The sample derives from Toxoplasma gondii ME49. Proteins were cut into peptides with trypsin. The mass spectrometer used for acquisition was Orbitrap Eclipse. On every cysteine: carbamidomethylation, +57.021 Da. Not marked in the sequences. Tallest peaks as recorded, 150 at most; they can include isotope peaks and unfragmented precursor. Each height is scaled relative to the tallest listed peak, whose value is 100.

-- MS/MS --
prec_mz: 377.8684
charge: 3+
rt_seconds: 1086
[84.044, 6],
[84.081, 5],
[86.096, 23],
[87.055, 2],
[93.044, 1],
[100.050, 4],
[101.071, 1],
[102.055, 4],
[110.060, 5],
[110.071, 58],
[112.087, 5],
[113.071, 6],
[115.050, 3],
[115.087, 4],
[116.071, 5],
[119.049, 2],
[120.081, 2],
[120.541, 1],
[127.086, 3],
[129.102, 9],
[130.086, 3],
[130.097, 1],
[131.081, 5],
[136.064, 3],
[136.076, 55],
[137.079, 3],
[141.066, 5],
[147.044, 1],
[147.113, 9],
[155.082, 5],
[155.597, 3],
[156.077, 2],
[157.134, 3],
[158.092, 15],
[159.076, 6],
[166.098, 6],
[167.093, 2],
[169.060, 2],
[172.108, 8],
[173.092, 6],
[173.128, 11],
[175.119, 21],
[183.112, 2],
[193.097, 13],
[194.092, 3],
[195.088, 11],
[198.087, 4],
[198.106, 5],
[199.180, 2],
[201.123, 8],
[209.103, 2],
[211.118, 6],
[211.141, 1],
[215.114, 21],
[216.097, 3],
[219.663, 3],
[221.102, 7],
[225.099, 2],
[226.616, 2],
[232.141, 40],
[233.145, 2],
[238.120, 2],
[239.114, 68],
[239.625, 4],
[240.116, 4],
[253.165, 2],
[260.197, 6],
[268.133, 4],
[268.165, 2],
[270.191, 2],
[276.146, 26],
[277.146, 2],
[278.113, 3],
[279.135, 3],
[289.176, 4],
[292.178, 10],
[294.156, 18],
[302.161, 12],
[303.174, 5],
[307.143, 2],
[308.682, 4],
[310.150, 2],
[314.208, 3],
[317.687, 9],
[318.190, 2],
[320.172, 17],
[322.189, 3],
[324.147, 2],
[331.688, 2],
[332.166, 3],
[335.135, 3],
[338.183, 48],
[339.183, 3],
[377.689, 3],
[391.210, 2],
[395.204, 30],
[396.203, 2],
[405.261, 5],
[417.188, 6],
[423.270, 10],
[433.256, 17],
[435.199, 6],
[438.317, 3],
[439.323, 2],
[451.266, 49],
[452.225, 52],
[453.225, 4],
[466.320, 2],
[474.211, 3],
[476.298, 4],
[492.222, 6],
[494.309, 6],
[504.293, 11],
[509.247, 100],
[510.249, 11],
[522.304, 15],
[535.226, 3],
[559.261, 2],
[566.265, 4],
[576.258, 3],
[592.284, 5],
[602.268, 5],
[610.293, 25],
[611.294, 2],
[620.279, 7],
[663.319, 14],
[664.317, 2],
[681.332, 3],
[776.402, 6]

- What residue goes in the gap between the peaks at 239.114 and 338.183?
  Between the peaks lies a gap of 99.069, matching valine (V), for which the residue mass is 99.068.

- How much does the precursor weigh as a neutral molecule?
  By the relation M = (m/z − 1.00728) × 3, M is 1130.583 Da.

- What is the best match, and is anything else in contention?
  HTVLATGGYGR
Reliability: confident, 99%

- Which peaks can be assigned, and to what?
  509.247 = y5, 239.114 = b2, 110.071 = imm(H), 136.076 = imm(Y), 452.225 = y4, 451.266 = b4, 338.183 = b3, 232.141 = y2, 395.204 = y3, 610.293 = y6, 86.096 = imm(L/I), 175.119 = y1, 215.114 = y2-17, 433.256 = b4-18, 320.172 = b3-18, 522.304 = b5, 158.092 = y1-17, 663.319 = y7-18, 510.249 = y5 M+1, 504.293 = b5-18, 173.128 = int. TV-28, 423.270 = a4, 201.123 = int. TV, 221.102 = b2-18, 492.222 = y5-17, 173.092 = int. AT, 435.199 = y4-17, 159.076 = int. TG, 776.402 = y8-18, 494.309 = a5, 211.118 = a2, 155.082 = int. AT-18, 141.066 = int. TG-18, 112.087 = imm(R-17), 131.081 = int. TG-28, 198.106 = y3(2+), 592.284 = y6-18, 303.174 = b6-18(2+), 453.225 = y4 M+1, 198.087 = int. TGG-18, 240.116 = b2 M+1, 339.183 = b3 M+1, 137.079 = imm(Y) M+1, 216.097 = int. TGG, 314.208 = int. TVL, 115.050 = int. GG, 335.135 = int. GGYG, 278.113 = int. GGY, 681.332 = y7, 332.166 = y7-18(2+), 611.294 = y6 M+1, 226.616 = y4(2+), 87.055 = int. GG-28, 664.317 = y7-18 M+1, 331.688 = b7-18(2+), 233.145 = y2 M+1, 183.112 = int. TV-18

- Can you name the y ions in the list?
  y1, y2, y3, y4, y5, y6 and y7.

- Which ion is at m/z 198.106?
  m/z 198.106 is due to y3(2+), that is, the last 3 residues (YGR), charge 2+.

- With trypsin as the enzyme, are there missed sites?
  There are none.

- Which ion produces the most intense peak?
  m/z 509.247 is y5: the last 5 residues (GGYGR), charge 1+.